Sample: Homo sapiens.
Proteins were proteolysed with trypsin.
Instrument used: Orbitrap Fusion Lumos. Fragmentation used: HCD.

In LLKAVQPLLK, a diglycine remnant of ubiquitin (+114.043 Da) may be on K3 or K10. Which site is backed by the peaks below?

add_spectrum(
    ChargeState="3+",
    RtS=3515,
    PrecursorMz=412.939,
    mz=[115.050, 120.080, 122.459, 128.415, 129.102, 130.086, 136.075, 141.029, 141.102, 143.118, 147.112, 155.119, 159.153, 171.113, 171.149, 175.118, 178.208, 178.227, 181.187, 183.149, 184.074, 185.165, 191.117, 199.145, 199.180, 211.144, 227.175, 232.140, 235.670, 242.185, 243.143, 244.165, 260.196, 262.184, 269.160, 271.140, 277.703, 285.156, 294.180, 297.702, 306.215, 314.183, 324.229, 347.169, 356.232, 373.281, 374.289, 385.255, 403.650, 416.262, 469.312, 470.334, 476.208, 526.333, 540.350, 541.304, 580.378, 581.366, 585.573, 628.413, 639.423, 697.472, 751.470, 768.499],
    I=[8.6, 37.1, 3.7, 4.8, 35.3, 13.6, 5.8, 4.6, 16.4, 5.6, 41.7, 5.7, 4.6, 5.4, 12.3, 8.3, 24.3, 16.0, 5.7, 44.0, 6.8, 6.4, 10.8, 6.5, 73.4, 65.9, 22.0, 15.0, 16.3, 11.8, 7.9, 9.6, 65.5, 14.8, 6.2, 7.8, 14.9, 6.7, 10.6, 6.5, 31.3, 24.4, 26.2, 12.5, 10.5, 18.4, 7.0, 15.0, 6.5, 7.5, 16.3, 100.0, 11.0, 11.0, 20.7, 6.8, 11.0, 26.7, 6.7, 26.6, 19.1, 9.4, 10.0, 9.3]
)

The modification lies on K3, hence LLK(+114.04)AVQPLLK. When tested against y_1 at 147.112, y_2 at 260.196 and y_4 at 470.334, the placement at K3 holds and the placement at K10 does not.

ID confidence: high
Interpreted peaks: y_1-H2O = 129.10, y_1-NH3 = 130.09, int AV-CO = 143.12, y_1 = 147.11, int AV = 171.11, int PL-CO = 183.15, a_2 = 199.18, int PL = 211.14, b_2 = 227.18, y_4++ = 235.67, y_2-H2O = 242.19, y_2 = 260.20, int K(+114.04)A = 314.18, int PLL = 324.23, int LK(+114.04) = 356.23, y_3 = 373.28, b_3 = 469.31, y_4 = 470.33, int LK(+114.04)AV = 526.33, b_4 = 540.35, y_5-NH3 = 581.37, b_5 = 639.42, y_7-NH3 = 751.47, y_7 = 768.50